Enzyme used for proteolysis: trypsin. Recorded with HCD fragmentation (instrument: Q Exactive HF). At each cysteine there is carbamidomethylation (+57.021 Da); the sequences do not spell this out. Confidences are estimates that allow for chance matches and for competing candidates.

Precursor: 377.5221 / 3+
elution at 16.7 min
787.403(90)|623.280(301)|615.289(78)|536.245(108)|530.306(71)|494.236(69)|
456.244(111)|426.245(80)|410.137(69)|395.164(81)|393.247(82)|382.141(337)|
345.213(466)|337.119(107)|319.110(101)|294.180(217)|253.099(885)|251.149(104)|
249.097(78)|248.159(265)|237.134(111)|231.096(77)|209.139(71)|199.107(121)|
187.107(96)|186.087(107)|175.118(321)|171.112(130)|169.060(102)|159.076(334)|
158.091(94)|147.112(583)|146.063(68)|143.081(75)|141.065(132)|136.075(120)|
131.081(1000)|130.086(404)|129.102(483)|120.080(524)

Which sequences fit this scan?
SAANEQHVFK
Match probability: 99%

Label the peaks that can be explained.
120.080 -> imm. F, 129.102 -> y1-H2O, 130.086 -> y1-NH3, 131.081 -> a2, 141.065 -> b2-H2O, 147.112 -> y1, 159.076 -> b2, 294.180 -> y2, 393.247 -> y3, 395.164 -> internal-EQH, 494.236 -> internal-EQHV, 530.306 -> y4, 787.403 -> y6

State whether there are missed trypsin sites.
No, none.

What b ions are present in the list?
b2.